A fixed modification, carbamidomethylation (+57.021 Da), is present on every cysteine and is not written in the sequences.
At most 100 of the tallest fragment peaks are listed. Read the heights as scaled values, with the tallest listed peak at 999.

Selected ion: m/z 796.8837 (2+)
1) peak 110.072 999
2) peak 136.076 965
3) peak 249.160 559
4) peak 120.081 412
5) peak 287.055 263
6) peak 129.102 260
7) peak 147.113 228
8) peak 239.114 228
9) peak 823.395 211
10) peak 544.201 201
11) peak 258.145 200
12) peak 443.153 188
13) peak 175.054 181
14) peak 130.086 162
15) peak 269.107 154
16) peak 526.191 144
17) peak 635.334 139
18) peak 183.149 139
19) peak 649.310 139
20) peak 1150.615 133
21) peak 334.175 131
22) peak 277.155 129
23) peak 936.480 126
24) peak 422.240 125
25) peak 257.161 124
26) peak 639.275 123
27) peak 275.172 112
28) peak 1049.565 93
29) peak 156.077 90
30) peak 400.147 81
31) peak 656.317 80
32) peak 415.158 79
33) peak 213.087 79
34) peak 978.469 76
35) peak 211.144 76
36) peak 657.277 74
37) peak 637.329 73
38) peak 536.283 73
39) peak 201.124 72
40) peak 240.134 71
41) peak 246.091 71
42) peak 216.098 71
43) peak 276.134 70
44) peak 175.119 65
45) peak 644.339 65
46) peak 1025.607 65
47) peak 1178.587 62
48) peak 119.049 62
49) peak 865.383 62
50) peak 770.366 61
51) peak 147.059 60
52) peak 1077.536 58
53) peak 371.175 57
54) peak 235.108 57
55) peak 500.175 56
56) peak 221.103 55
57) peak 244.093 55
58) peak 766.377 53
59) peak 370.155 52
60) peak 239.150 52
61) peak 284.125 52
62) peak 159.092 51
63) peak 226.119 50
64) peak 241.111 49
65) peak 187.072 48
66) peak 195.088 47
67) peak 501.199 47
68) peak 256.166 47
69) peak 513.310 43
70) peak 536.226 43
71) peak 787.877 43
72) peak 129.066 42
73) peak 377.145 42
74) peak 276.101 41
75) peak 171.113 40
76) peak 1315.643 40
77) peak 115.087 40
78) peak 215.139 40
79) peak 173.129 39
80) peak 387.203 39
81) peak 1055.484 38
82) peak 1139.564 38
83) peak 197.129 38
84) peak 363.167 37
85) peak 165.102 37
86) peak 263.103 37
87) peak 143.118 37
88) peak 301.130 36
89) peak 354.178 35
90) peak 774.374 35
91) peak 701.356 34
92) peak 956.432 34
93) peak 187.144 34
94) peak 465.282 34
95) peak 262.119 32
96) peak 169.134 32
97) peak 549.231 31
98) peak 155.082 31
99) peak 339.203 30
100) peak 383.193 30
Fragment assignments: 147.113: y1, 275.172: y2, 422.240: y3, 536.283: y4, 637.329: y5, 766.377: y6, 823.395: y7, 936.480: y8, 1049.565: y9, 1150.615: y10, 644.339: y11^2+, 175.054: b1, 443.153: b3, 544.201: b4, 770.366: b6, 956.432: b8, 129.102: y1-H2O, 130.086: y1-NH3, 257.161: y2-H2O, 258.145: y2-NH3, 635.334: y11-H2O^2+, 526.191: b4-H2O, 639.275: b5-H2O, 147.059: a1, 415.158: a3, 787.877: precursor-H2O^2+, 143.118: internal LG-CO, 171.113: internal LG, 187.072: internal GE, 187.144: internal TL-CO, 197.129: internal TL-H2O, 215.139: internal TL, 216.098: internal TN, 221.103: internal HT-H2O, 239.114: internal HT, 241.111: internal MH-CO, 262.119: internal NF, 269.107: internal MH, 276.134: internal FQ, 363.167: internal TNF, 370.155: internal MHT, 465.282: internal HTLL, 110.072: immonium H, 120.081: immonium F
Ranked matches:
  (carb)-MMHTLLGETNFQK 0.90
PTMs: carbamylation on the N-terminus | Monoisotopic mass: 1591.7487 Da | Bonds covered: 12 of 12 | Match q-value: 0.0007

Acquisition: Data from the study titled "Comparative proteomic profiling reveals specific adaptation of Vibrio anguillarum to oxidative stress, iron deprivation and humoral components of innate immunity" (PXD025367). Sampled organism(s): Vibrio anguillarum. The digest was prepared with trypsin. Instrument and fragmentation method: Q Exactive, HCD.